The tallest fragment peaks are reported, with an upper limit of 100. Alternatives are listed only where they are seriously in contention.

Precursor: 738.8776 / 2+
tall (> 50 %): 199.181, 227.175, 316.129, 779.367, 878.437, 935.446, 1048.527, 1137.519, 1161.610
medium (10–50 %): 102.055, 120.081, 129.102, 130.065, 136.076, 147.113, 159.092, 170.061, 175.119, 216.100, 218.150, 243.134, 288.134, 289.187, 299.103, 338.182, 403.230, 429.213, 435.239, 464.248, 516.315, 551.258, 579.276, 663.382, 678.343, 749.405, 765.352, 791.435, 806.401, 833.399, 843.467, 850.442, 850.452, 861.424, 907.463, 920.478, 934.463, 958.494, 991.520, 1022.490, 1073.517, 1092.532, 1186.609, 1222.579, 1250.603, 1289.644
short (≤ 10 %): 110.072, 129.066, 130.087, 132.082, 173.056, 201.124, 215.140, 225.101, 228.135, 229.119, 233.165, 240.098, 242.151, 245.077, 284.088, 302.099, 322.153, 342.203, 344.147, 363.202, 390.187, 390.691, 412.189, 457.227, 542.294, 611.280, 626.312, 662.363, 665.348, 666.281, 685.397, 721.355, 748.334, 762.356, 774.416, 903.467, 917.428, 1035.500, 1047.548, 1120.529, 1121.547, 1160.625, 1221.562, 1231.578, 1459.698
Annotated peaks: {"y1": 175.119, "a2": 199.181, "b2": 227.175, "y2": 322.153, "int. LLD": 342.203, "int. LDD": 344.147, "y3": 435.239, "int. LLDD": 457.227, "y5": 662.363, "y6-CH4SO": 685.397, "y6": 749.405, "y8-CH4SO": 843.467, "y7": 850.442, "y8": 907.463, "y9-CH4SO": 958.494, "y9": 1022.490, "y10-CH4SO": 1073.517, "y10": 1137.519, "y11-CH4SO": 1186.609, "y11": 1250.603}
Putative peptide: ILLDDGTSNILM[+15.9949]R
Confidence: 0.90
Modifications: oxidation on M12
Monoisotopic mass: 1475.7654 Da
Precursor mass error: -16.7 ppm
Intensity explained: 27%
Backbone bonds with an ion: 10 of 12
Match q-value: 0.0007
Neutral mass: 1475.741 Da
Order taken from the database: N9-I10
Likely co-fragmented peptide: WELLQQVDTSTR [z=2] - b2 316.129, b3 429.213, y4 464.248, b4 542.294, y5 579.276, y6 678.343, y7 806.401, y8 934.463, y9 1047.548, y10 1160.625

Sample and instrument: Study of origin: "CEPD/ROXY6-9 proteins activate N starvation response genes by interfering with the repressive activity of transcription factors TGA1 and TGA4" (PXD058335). The sample was taken from Arabidopsis thaliana. Proximity labeling (TurboID) was used to identify proteins near the glutaredoxin-like protein ROXY9/CEPD in Arabidopsis roots, to understand how CEPDs activate nitrogen starvation response genes through TGA1/TGA4 transcription factors. Roots from UBQ10:HA2-TurboID-ROXY9 lines (cepd quadruple mutant background) and a UBQ10:HA2-TurboID control line, grown under full-nutrition or full-to-low nitrogen transfer regimes, were biotin-labeled in 4 independent experiments. Sample conditions: strain: Col-0; material: root; treatment: biotin 150 µM, 1 h; extract: streptavidin pull-down of biotinylated proteins. The digestion used trypsin. Acquisition was done on Q Exactive HF. These are deconvoluted peaks, so an ion of higher charge, the precursor included, can appear at its 1+ m/z.